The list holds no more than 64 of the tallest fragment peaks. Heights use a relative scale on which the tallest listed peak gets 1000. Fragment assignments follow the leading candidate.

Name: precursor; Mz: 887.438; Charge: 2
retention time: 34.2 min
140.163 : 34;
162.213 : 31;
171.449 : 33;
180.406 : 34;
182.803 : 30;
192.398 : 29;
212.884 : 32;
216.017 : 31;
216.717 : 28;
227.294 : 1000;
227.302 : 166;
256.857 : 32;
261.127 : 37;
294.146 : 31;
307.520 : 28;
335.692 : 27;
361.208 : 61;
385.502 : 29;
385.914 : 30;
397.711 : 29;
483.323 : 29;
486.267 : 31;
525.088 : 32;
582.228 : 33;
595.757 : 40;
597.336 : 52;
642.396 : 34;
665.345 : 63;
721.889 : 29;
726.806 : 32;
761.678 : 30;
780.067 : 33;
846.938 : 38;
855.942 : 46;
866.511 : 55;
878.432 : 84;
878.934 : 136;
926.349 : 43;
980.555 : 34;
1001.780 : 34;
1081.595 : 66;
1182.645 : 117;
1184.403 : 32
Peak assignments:
y3 361.208
y5 597.336
y8 866.511
y9 980.555
y10 1081.595
y11 1182.645
y12^2+ 665.345
y13^2+ 721.889
prec-H2O^2+ 878.432
prec-NH3^2+ 878.934
Assignment: ESDIM[+15.9949]TTNGVIHVVDK
How sure: high
Modified residues: oxidation on M5
Theoretical neutral mass: 1772.8615 Da
Backbone bonds with an ion: 8 of 15
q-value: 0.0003
Protein match: Periostin (POSTN, Q15063)

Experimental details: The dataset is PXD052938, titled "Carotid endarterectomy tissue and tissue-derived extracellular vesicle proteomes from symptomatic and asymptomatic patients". The sample was taken from Homo sapiens. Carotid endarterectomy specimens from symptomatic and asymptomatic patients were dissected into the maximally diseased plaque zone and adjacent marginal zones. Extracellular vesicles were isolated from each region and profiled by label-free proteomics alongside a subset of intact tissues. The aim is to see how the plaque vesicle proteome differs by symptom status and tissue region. Cleavage enzyme: trypsin. Spectra were recorded on Orbitrap Exploris 480 using HCD fragmentation.